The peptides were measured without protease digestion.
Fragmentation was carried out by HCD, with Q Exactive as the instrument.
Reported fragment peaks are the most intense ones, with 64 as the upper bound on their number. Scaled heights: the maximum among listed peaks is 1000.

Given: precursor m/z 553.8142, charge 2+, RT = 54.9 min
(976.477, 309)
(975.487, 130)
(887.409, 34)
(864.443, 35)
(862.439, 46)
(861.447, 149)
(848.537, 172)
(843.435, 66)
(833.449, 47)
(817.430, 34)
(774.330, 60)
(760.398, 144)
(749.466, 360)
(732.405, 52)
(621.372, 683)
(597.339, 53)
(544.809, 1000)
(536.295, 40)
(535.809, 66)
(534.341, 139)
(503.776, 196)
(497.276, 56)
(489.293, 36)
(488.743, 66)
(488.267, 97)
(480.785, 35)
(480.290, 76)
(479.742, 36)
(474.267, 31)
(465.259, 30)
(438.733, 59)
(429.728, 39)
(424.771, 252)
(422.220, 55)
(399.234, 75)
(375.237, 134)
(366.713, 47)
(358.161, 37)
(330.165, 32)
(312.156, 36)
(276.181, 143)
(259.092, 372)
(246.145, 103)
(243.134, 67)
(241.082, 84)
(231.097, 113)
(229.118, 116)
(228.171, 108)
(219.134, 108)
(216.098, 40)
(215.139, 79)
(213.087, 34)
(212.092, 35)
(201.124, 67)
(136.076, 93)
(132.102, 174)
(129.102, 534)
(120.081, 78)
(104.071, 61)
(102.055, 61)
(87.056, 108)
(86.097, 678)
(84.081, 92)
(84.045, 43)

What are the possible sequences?
EEVKSFRVL
Confidence in the match: almost certain

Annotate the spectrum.
132.102 y1 +L, 534.341 y4 +FRV, 621.372 y5 +S, 749.466 y6 +K, 375.237 y6^2+, 848.537 y7 +V, 424.771 y7^2+, 489.293 y8^2+ +E, 259.092 b2 +EE, 358.161 b3 +V, 438.733 b7^2+, 488.267 b8^2+ +V, 480.290 y8-H2O^2+, 241.082 b2-H2O, 429.728 b7-H2O^2+, 102.055 a1, 231.097 a2, 330.165 a3, 544.809 parent-H2O^2+, 201.124 internal-EV-CO, 228.171 internal-VK, 229.118 internal-EV, 84.045 imm E-H2O, 84.081 imm K-NH3, 86.097 imm L/I, 120.081 imm F